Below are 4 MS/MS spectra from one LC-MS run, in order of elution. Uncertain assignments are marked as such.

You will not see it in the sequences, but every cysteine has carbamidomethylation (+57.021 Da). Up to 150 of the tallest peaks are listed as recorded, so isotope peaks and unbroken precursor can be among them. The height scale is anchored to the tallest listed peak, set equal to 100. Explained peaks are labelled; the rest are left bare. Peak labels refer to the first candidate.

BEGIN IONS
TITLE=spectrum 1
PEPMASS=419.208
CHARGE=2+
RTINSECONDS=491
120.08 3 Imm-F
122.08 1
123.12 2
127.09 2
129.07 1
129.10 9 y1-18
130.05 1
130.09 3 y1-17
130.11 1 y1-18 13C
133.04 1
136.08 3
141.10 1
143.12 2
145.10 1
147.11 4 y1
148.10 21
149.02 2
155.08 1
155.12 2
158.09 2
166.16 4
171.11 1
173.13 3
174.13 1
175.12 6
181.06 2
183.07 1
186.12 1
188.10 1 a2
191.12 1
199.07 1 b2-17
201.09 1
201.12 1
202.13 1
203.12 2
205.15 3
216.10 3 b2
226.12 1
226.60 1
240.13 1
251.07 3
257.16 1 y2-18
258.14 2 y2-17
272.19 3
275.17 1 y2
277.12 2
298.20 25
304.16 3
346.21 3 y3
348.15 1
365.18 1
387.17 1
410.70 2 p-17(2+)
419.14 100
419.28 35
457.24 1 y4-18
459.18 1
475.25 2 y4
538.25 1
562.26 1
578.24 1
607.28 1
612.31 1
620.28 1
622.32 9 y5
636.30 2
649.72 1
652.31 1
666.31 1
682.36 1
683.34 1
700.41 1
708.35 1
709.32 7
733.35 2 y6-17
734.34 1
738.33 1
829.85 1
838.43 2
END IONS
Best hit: SQFEAQK, probability 0.90

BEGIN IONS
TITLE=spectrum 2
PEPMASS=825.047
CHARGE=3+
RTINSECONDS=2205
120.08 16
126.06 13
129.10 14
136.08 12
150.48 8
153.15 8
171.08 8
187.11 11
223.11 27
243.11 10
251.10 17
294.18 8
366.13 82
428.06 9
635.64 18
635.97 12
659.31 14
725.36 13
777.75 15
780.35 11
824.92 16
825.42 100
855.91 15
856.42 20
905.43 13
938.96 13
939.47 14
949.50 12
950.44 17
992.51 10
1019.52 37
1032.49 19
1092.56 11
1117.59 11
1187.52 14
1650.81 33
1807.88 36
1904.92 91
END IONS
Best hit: none found

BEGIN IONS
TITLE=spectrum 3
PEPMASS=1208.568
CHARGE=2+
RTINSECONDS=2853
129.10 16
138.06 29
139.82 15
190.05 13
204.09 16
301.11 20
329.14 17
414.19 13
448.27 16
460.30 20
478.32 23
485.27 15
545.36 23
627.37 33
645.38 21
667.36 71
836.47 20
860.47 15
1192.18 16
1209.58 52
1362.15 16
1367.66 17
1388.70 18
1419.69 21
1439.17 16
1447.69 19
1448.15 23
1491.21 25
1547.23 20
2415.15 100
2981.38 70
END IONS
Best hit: no confident match

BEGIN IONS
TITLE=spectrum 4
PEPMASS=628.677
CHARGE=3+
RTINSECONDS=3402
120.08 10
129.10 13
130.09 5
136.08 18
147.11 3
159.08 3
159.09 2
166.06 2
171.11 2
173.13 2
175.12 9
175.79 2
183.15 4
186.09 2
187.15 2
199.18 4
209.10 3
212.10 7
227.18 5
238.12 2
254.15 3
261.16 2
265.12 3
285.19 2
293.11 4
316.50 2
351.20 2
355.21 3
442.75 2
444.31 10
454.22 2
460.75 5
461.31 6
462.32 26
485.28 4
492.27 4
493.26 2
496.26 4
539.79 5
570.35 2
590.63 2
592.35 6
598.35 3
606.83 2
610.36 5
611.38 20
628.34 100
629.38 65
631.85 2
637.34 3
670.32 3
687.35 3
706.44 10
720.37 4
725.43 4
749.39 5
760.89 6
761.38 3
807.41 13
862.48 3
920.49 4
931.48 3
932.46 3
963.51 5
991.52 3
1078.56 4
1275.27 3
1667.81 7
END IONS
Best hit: no confident match

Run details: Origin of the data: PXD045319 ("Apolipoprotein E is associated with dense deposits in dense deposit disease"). Derived from Homo sapiens. FFPE kidney sections; glomeruli laser-microdissected, heat-extracted in Tris/zwittergent, reduced (TCEP), alkylated, trypsin/LysC digested; nanoLC C18 80-min gradient, DDA on Orbitrap Exploris 480 or Q Exactive HF. Recorded for this sample: material: laser-microdissected glomeruli (FFPE kidney biopsy). Enzyme used for proteolysis: trypsin.